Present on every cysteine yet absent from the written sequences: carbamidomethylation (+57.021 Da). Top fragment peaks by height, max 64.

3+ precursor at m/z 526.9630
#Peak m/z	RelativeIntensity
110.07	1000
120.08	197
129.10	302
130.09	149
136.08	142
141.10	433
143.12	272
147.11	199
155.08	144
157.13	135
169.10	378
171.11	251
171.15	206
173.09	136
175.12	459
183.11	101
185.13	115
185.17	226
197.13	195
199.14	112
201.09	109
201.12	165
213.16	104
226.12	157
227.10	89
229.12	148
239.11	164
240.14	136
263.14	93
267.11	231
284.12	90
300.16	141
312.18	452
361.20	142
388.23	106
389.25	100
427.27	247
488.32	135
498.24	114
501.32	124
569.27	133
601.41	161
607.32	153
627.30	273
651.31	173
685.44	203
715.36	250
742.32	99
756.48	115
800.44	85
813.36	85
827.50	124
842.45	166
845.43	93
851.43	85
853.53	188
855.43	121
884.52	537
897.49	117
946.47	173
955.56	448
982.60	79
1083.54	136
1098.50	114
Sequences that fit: {"VAVLLHTYLAADHR": "99%"}
Modified residues: none
Calculated monoisotopic mass: 1577.8678 Da
Bonds covered: 8 of 13
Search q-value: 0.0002
Protein: Linear gramicidin synthase subunit B (lgrB1, A0ABY3YSQ8)
Location: 808-821
Protein's organism: Streptomyces rimosus
Neutral mass: 1577.867 Da
Stretches of unproven order: V1-A2, V3-L5, Y8-L9, A11-D12
Fragment ions: Imm-H 110.07 | Imm-Y 136.08 | a2 143.12 | b2 171.11 | y1 175.12 | y2 312.18 | y4 498.24 | y5 569.27 | y7 845.43 | y8 946.47 | y9 1083.54

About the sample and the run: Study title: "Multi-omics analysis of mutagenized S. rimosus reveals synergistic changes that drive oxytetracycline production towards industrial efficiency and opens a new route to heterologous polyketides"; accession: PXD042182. Source organism: Streptomyces rimosus subsp. rimosus. The sample: material: cells. For digestion, trypsin was used. MS instrument: Q Exactive HF. Processing: isotope clusters collapsed and converted to charge 1; other peaks left as measured.